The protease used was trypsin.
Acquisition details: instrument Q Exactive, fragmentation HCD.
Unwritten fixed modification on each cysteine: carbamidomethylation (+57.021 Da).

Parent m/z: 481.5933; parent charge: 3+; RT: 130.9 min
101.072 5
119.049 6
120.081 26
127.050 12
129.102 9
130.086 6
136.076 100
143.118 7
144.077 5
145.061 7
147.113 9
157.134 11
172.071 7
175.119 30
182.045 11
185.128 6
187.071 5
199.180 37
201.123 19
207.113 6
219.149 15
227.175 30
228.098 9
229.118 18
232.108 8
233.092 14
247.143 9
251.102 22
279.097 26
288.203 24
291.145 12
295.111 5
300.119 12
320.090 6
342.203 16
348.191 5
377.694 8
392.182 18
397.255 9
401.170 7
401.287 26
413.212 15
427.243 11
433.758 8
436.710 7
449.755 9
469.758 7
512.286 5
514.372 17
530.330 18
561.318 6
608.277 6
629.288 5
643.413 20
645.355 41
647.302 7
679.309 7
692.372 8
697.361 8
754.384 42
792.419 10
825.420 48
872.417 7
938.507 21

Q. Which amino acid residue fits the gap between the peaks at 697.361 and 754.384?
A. The two peaks differ by 57.023; this matches glycine (G), residue mass 57.021.

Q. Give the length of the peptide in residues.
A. Residue count: 13.

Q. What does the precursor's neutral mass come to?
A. It comes to 1441.758 Da, via (m/z − 1.00728) × 3.

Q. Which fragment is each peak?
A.
| m/z | ion |
|---|---|
| 147.113 | y1 +K |
| 397.255 | y3 +HL |
| 512.286 | y4 +D |
| 697.361 | y6 +GQ |
| 754.384 | y7 +G |
| 377.694 | y7^2 |
| 825.420 | y8 +A |
| 413.212 | y8^2 |
| 938.507 | y9 +L |
| 469.758 | y9^2 |
| 279.097 | b2 +YD |
| 392.182 | b3 +I |
| 129.102 | y1-18 |
| 130.086 | y1-17 |
| 251.102 | a2 |
| 342.203 | internal-DIL |
| 101.072 | imm. Q |
| 136.076 | imm. Y |

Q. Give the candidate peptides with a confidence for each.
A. YDILLAGGQDHLK
P(correct): 0.99

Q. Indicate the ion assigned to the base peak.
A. m/z 136.076 is assigned as imm. Y, that is, the immonium ion of tyrosine.